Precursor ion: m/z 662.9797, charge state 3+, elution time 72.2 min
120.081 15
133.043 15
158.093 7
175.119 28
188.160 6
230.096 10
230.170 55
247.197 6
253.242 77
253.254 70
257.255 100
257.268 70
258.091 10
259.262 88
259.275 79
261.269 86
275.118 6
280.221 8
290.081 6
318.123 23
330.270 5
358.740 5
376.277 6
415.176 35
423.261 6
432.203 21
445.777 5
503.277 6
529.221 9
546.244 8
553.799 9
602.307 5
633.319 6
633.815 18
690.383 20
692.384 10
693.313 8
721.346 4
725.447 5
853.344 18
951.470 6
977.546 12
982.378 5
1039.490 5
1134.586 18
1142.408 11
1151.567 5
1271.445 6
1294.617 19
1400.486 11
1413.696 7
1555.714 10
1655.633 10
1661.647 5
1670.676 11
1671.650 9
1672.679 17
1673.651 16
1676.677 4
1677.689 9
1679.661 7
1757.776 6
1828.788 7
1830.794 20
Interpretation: [TMT6plex]-K[TMT6plex]EEC[Carbamidomethyl]EC[Carbamidomethyl]FNPC[Carbamidomethyl]R (0.99)
Modifications: a TMT 6/10/11-plex tag on the N-terminus, a TMT 6/10/11-plex tag on K1, carbamidomethylation on C4, carbamidomethylation on C6 and carbamidomethylation on C10
Chemical formula: C76[13C]8H133N21[15N]2O26S3
Matched intensity: 28%
Cleavages seen: 9 of 10
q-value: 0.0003
Species: Mytilus galloprovincialis
Neutral mass: 1985.917 Da
Labelled peaks:
imm(F)	120.08
imm(C(cam))	133.04
y1-17	158.09
y1	175.12
tag ion	230.17
y2-17	318.12
b2^2	358.74
y3-17	415.18
b3^2	423.26
y3	432.20
b4^2	503.28
y4-17	529.22
y4	546.24
y5	693.31
b7^2	721.35
y6	853.34
y7	982.38
b5	1134.59
y8	1142.41
y9	1271.45
b6	1294.62
y10	1400.49
b8	1555.71

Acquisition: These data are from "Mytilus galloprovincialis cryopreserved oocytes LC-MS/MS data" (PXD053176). Species sampled: Mytilus galloprovincialis. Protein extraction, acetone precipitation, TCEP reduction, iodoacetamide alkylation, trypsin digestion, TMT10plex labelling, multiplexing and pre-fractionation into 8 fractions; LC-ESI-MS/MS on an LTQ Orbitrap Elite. Peptides were generated by digestion with trypsin. Measured on LTQ Orbitrap Elite.